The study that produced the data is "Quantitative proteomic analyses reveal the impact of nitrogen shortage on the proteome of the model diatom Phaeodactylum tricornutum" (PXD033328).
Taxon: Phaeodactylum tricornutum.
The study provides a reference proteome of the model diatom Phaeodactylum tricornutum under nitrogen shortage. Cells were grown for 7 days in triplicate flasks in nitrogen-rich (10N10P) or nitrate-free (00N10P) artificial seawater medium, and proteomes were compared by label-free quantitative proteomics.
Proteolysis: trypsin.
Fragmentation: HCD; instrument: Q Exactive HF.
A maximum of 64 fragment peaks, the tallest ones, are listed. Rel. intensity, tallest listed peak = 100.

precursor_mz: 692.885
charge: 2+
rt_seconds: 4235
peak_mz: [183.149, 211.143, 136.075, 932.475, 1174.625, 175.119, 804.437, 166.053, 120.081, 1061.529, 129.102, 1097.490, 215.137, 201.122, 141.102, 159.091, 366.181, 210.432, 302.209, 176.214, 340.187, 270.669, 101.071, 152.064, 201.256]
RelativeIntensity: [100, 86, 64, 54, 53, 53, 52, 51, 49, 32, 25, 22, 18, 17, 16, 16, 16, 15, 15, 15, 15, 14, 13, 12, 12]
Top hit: LPLEQGVIC[Carbamidomethyl]SLR (90%)
Mods: carbamidomethylation on C9
Chemical formula: C60H105N17O18S
Calculated mass: 1383.7544 Da
Share of listed intensity explained: 50%
Source protein: CSD domain-containing protein (PHATRDRAFT_46078, B7FZZ4)
Marked peaks: {"Q immonium": 101.071, "y1": 175.119, "a2": 183.149, "int(SL)": 201.122, "b2": 211.143, "int(PLE)": 340.187, "y7": 804.437, "y9": 1061.529, "y10": 1174.625}